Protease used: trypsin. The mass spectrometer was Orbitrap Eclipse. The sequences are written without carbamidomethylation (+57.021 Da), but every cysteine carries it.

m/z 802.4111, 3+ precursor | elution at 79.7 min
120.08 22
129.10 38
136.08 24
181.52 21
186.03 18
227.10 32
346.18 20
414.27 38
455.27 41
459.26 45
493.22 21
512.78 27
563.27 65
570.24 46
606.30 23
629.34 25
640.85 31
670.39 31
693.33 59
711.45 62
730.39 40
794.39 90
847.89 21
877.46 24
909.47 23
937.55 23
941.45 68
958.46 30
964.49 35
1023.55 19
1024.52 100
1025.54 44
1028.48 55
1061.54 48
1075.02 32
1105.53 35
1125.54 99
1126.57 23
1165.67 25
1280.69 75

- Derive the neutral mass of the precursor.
  2404.211 Da; that is (m/z − 1.00728) times 3.

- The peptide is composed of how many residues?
  A total of 21 residues.

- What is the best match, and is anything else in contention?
  KKPPFIPEIDDPSFTSLM(+15.99)GNR
Certainty: 99%
Not ruled out: none close

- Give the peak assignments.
  F immonium 120.08
b2++ 129.10
PE internal 227.10
y3 346.18
PPFI internal 455.27
y4 493.22
y10++ 563.27
PEIDD internal 570.24
y5 606.30
y6-CH4SO 629.34
b11++ 640.85
y6 693.33
b6 711.45
y7-CH4SO 730.39
y7 794.39
y15++ 847.89
y8-CH4SO 877.46
b8 937.55
y8 941.45
y9-CH4SO 964.49
y9 1028.48
y10-CH4SO 1061.54
y19++ 1075.02
y10 1125.54
b10 1165.67
b11 1280.69

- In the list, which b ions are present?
  b2, b6, b8, b10 and b11.

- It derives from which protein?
  Rieske domain-containing protein (KIW84_071846, A0A9D4VJC8, Pisum sativum), residues 215 to 235.

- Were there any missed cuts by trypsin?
  Missed sites: 1, after K1.